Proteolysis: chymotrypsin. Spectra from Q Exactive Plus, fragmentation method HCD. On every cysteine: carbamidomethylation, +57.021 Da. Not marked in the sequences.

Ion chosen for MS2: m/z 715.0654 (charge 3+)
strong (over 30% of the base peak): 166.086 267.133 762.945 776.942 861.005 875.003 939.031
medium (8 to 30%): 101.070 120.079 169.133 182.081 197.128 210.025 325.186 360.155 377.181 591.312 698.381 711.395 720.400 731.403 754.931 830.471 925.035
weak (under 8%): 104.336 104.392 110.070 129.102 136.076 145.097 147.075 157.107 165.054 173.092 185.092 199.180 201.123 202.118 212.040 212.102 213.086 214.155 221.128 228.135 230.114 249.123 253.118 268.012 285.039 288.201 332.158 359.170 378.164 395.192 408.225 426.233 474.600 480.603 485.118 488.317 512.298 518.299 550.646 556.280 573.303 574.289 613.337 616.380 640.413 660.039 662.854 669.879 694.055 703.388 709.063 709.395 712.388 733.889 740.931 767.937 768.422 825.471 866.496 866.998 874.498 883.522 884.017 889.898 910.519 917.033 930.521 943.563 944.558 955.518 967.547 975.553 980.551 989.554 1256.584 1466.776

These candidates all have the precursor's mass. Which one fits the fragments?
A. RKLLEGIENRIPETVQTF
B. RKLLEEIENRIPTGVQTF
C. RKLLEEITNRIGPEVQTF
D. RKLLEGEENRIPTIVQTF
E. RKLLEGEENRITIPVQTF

E, sequence RKLLEGEENRITIPVQTF.

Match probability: 0.99
Peak identities:
ion	m/z
imm(Q)	101.070
imm(F)	120.079
y(1)	166.086
PV-CO internal	169.133
PV internal	197.128
QT-CO internal	202.118
QT-H2O internal	212.102
VQ internal	228.135
QT internal	230.114
y(2)-H2O	249.123
y(2)	267.133
PVQ internal	325.186
y(3)-H2O	377.181
y(3)-NH3	378.164
y(3)	395.192
PVQT internal	426.233
y(5)-H2O	573.303
y(5)-NH3	574.289
y(5)	591.312
b(10)^2	613.337
b(5)	640.413
b(11)^2	669.879
prec-H2O^3	709.063
prec-NH3^3	709.395
b(12)-H2O^2	711.395
b(12)^2	720.400
b(13)-H2O^2	767.937
b(13)-NH3^2	768.422
b(13)^2	776.942
b(14)^2	825.471
b(15)-NH3^2	866.496
b(15)-NH3^2+i	866.998
b(15)^2	875.003
b(16)-NH3^2	930.521
b(16)^2	939.031
b(8)	955.518
b(17)-H2O^2	980.551
b(17)^2	989.554